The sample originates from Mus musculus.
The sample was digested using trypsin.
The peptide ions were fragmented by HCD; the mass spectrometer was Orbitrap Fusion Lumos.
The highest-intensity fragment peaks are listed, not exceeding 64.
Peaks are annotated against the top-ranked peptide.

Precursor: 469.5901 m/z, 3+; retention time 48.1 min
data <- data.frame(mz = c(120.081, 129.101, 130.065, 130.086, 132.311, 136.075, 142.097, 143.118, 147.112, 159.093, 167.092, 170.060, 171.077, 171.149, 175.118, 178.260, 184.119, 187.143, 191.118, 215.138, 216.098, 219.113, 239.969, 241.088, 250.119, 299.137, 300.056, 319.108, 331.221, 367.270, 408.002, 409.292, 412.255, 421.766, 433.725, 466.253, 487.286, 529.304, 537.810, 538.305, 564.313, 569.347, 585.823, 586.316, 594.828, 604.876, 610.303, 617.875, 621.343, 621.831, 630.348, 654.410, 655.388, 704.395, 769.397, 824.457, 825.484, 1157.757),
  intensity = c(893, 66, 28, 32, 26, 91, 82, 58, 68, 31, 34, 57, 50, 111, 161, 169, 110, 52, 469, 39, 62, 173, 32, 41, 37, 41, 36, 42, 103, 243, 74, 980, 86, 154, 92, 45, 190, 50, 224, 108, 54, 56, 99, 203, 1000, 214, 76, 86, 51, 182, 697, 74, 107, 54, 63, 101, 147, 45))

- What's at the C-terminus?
  Arginine, i.e. R.

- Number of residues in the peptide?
  The peptide is 12 residues long.

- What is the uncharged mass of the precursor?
  1405.748 Da, where the mass equals 3 times (m/z − 1.00728).

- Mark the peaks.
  {"y1": 175.118, "y2": 331.221, "y7++": 421.766, "y8++": 487.286, "y9++": 537.810, "y10++": 594.828, "y11++": 630.348, "b2": 219.113, "y5-H2O": 654.410, "y5-NH3": 655.388, "y7-NH3": 825.484, "y9-NH3++": 529.304, "y10-H2O++": 585.823, "y10-NH3++": 586.316, "y11-H2O++": 621.343, "y11-NH3++": 621.831, "a2": 191.118, "internal-NT": 216.098, "F immonium": 120.081}

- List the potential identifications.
    FANTMGLVIERR, near certain

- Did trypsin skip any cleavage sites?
  Missed after R11; count 1.

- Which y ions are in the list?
  y1, y2, y7, y8, y9, y10 and y11.

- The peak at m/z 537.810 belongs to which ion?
  Assignment for m/z 537.810: y9++, i.e. the last 9 residues (TMGLVIERR), charge 2+.